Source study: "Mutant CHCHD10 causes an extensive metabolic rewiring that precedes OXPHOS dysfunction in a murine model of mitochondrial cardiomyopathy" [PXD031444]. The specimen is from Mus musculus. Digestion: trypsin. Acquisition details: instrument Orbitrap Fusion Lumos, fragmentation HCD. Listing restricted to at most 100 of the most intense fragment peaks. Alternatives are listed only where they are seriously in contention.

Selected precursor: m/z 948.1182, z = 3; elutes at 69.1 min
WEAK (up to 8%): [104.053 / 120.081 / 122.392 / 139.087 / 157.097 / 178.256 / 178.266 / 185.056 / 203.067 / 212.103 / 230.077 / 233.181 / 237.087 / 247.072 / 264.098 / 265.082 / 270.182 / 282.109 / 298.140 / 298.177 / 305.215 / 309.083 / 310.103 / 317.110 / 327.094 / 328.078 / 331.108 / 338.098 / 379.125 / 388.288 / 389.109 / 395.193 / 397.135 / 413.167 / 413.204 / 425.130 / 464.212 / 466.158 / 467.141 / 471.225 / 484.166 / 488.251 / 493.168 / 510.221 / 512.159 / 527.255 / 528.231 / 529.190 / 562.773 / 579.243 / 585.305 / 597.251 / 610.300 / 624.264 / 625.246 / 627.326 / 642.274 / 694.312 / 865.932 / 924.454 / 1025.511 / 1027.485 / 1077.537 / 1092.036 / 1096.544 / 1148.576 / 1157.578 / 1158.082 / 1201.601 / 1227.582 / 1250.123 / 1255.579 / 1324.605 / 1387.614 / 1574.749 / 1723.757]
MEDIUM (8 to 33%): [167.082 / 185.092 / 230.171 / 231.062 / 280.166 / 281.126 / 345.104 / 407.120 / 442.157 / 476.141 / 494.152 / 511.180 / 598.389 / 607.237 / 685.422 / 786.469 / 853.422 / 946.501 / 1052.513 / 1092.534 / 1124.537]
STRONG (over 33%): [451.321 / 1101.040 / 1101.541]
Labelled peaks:
y1+ 451.321
y2+ 598.389
y3+ 685.422
y4+ 786.469
y5+ 946.501
y6+ 1077.537
y7+ 1148.576
y11+ 1574.749
y12++ 865.932
y15++ 1052.513
y16++ 1101.040
y17++ 1157.578
b2+ 231.062
b3+ 345.104
b4+ 442.157
b5+ 529.190
b6+ 642.274
y16-H2O++ 1092.036
y16-NH3++ 1092.534
b3-H2O+ 327.094
b3-NH3+ 328.078
b4-NH3+ 425.130
b5-H2O+ 511.180
b5-NH3+ 512.159
b6-H2O+ 624.264
b6-NH3+ 625.246
a2+ 203.067
a3+ 317.110
internal-PS-CO 157.097
internal-PS-H2O 167.082
internal-PS 185.092
internal-NP 212.103
internal-DN 230.077
internal-PSL-H2O 280.166
internal-PEA 298.140
internal-PSL 298.177
internal-PPFE 471.225
internal-PPFER 627.326
immonium M 104.053
immonium F 120.081
intact tag 305.215
y16++ isotope 1101.541
y17++ isotope 1158.082
Assignment: DDNPSLPPFERPEAEAMC[Carbamidomethyl]TSFK[TMTpro]
Match confidence: 99%
Other contenders: none in contention
Mods: carbamidomethylation on C18 and a TMTpro tag on K22 | Chemical formula: C117[13C]7H189N29[15N]2O41S2 | Error: +1.9 ppm | Matched intensity: 66% | Bonds covered: 15 of 21 | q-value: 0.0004 | Protein: Albumin (Alb, P07724) | Residues: 131-152 | Observed mass: 2841.333 Da | Residues the ladder does not order: P8-E10, P12-E15